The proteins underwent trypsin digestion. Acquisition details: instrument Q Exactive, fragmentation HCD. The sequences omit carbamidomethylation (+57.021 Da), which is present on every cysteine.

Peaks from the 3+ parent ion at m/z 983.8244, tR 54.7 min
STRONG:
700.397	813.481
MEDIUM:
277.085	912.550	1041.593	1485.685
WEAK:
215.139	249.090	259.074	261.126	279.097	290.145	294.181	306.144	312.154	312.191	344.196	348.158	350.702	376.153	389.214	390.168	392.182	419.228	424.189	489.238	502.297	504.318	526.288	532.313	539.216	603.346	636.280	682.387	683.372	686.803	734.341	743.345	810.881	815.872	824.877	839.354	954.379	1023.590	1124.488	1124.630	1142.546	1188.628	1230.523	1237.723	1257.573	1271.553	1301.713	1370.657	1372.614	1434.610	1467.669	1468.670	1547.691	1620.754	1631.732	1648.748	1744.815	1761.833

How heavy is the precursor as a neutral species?
With 1.00728 as the proton mass, (m/z − 1.00728) × 3 = 2948.451 Da.

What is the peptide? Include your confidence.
{"LTFGIENTHEDIDYLM[+15.9949]EVLPTIVDR": "99%"}

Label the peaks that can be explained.
215.139: b2, 249.090: internal M[+15.9949]E-28, 259.074: internal M[+15.9949]E-18, 261.126: internal LM[+15.9949], 277.085: internal M[+15.9949]E, 279.097: internal DY, 290.145: y2, 294.181: internal LPT-18, 306.144: internal TFG, 312.191: internal LPT, 344.196: b3-18, 350.702: y6^2, 376.153: internal M[+15.9949]EV, 389.214: y3, 390.168: internal LM[+15.9949]E, 392.182: internal IDY, 419.228: b4, 424.189: internal YLM[+15.9949], 489.238: internal LM[+15.9949]EV, 502.297: y4, 504.318: a5, 526.288: internal PTIVD, 532.313: b5, 539.216: internal DYLM[+15.9949], 603.346: y5, 682.387: y6-18, 683.372: y6-17, 700.397: y6, 734.341: b13-18^2, 743.345: b13^2, 813.481: y7, 815.872: b14-18^2, 824.877: b14^2, 912.550: y8, 1023.590: y9-18, 1041.593: y9, 1124.630: y10-64, 1142.546: b10, 1188.628: y10, 1257.573: b11, 1301.713: y11, 1370.657: b12, 1467.669: b13-18, 1468.670: b13-17, 1485.685: b13, 1620.754: a14, 1631.732: b14-17, 1648.748: b14, 1744.815: b15-17, 1761.833: b15